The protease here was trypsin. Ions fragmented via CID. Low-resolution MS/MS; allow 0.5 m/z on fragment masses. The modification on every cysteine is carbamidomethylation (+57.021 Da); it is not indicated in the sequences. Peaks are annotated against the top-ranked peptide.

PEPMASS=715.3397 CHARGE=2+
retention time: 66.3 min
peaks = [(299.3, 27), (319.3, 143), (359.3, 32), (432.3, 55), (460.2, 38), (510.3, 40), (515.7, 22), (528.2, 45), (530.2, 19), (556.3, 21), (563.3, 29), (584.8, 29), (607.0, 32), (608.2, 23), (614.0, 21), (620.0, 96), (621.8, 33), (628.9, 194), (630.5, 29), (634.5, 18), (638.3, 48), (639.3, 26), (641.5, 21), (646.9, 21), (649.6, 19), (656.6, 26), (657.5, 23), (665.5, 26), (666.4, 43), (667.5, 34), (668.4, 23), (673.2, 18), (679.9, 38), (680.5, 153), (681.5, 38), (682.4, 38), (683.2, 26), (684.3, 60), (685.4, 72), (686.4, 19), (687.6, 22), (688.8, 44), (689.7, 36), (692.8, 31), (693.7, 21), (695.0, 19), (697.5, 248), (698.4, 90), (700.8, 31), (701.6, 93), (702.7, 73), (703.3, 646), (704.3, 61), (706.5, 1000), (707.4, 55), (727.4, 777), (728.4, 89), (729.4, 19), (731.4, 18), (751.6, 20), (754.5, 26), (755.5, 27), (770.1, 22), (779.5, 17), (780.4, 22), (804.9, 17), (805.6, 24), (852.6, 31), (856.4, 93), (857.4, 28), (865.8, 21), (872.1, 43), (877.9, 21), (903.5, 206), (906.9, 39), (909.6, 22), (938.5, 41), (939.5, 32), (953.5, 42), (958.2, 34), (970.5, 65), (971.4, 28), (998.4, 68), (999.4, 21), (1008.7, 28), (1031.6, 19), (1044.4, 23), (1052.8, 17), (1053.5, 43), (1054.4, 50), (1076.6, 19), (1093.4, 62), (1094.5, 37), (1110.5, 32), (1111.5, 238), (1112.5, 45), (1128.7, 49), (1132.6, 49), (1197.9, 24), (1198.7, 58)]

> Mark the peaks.
319.3 is y3 +SGR | 630.5 is y6 +PTI | 727.4 is y7 +P | 856.4 is y8 +E | 1128.7 is y11 +GTN | 628.9 is y12++ +Q | 359.3 is b3 +[+42.0106]-MQG | 460.2 is b4 +T | 703.3 is b6 +NE | 998.4 is b9 +PPT | 1111.5 is b10 +I | 1198.7 is b11 +S | 953.5 is y9-NH3 | 1053.5 is y10-H2O | 620.0 is y12-H2O++ | 685.4 is b6-H2O | 1093.4 is b10-H2O | 706.5 is precursor-H2O++ | 704.3 is b6 isotope | 728.4 is y7 isotope | 857.4 is y8 isotope | 999.4 is b9 isotope | 1112.5 is b10 isotope

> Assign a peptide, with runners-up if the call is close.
{"[+42.0106]-MQGTNEPPTISGR": "almost certain"}

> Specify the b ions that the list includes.
b3, b4, b6, b9, b10 and b11.

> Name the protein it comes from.
Uncharacterized protein (A0A8W8HLD2), residues 1 to 13.

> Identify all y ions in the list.
y3, y6, y7, y8, y11 and y12.

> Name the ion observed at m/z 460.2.
What appears at m/z 460.2 is b4, namely the first 4 residues (MQGT), charge 1+.